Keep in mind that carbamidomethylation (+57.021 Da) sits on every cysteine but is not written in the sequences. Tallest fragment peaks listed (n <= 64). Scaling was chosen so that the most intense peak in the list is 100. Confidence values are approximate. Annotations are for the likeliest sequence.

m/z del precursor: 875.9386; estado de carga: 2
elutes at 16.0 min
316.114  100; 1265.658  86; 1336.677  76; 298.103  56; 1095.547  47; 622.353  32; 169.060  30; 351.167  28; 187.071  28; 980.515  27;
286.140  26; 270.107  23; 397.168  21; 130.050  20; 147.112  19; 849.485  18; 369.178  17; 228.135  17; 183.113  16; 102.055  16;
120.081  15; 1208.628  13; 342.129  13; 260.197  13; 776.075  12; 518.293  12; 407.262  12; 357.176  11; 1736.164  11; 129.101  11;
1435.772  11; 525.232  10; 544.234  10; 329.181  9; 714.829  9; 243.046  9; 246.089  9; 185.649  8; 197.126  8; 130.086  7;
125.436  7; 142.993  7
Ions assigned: y1+ at 147.112, y2+ at 260.197, y3+ at 407.262, y5+ at 622.353, y7+ at 849.485, y8+ at 980.515, y9+ at 1095.547, y10+ at 1208.628, y11+ at 1265.658, y12+ at 1336.677, y13+ at 1435.772, b2+ at 187.071, b3+ at 316.114, y1-H2O+ at 129.101, y1-NH3+ at 130.086, y4-NH3+ at 518.293, b2-H2O+ at 169.060, b3-H2O+ at 298.103, b4-H2O+ at 397.168, b6-H2O+ at 525.232, a1+ at 102.055, internal NI at 228.135, internal MN at 246.089, internal GEV at 286.140, internal ISQ at 329.181, internal GEVA at 357.176, imm F at 120.081
Candidates:
* EGEVAGLDMNISQFLK: 0.99
Monoisotopic mass: 1749.8607 Da; Error: +1.1 ppm; Matched intensity: 79%; Bond coverage: 12 of 15; Neutral mass: 1749.863 Da

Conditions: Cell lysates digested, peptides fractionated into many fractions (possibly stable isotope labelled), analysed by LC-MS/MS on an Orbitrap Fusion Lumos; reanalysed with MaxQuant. Enzyme: trypsin. MS/MS acquired on Orbitrap Fusion Lumos.